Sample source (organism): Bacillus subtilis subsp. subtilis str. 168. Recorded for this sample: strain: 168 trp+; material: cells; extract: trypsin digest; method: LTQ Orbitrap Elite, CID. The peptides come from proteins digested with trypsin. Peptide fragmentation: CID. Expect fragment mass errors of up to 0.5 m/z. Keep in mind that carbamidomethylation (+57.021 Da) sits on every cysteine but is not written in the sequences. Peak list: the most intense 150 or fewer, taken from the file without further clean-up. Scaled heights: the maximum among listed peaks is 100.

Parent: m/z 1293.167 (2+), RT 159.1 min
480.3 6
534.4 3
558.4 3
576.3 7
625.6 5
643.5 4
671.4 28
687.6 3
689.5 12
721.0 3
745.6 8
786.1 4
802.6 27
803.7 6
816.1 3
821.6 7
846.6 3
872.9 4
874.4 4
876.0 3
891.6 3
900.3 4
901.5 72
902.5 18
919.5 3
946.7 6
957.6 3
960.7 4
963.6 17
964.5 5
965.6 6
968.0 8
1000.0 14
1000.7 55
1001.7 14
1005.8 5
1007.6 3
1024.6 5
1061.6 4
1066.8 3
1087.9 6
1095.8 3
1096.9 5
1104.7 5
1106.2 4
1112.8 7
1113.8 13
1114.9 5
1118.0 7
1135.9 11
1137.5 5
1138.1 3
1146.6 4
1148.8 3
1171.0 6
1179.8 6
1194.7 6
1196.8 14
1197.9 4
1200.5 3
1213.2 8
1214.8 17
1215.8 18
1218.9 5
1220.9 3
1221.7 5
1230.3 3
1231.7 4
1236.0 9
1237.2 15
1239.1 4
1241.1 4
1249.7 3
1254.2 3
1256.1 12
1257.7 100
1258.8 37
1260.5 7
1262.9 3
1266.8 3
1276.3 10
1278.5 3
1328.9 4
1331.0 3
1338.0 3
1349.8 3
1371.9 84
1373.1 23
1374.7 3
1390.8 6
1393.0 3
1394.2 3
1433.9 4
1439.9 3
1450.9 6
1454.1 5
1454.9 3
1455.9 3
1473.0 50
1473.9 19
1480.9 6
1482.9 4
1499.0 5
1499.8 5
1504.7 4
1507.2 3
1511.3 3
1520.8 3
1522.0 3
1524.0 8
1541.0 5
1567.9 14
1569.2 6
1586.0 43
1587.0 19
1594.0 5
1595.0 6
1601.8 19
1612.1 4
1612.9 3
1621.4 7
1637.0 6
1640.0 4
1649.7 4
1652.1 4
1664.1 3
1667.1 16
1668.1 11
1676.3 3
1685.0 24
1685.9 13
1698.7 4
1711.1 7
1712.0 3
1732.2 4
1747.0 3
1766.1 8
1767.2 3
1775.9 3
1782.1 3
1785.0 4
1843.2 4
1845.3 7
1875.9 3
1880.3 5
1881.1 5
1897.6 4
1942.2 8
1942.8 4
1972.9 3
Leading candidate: [+26.0157]-YSPDSIIVVLTNPVDAMTYAVYK
Conf.: 0.90
Modifications: an acetaldehyde adduct on the N-terminus
Calculated mass: 2584.3135 Da
Explained intensity: 56%
Cleavages seen: 11 of 22
Protein match: Malate dehydrogenase (mdh, P49814)
Location: 114-136
Taxon: Bacillus subtilis
Precursor neutral mass: 2584.319 Da
Order taken from the database: Y1-I6, P13-V14, M17-T18, Y19-K23
Peaks accounted for: 558.4 = b5-H2O; 643.5 = y5; 671.4 = b6-H2O; 689.5 = b6; 802.6 = b7; 803.7 = b7 M+1; 901.5 = b8; 902.5 = b8 M+1; 946.7 = y8; 1000.7 = b9; 1001.7 = b9 M+1; 1061.6 = y9; 1095.8 = b10-H2O; 1113.8 = b10; 1114.9 = b10 M+1; 1196.8 = b11-H2O; 1197.9 = b11-H2O M+1; 1214.8 = b11; 1257.7 = y11; 1258.8 = y11 M+1; 1328.9 = b12; 1371.9 = y12; 1473.0 = y13; 1473.9 = y13 M+1; 1567.9 = y14-H2O; 1586.0 = y14; 1587.0 = y14 M+1; 1640.0 = b15; 1667.1 = y15-H2O; 1668.1 = y15-H2O M+1; 1685.0 = y15; 1685.9 = y15 M+1; 1711.1 = b16; 1712.0 = b16 M+1; 1766.1 = y16-H2O; 1767.2 = y16-H2O M+1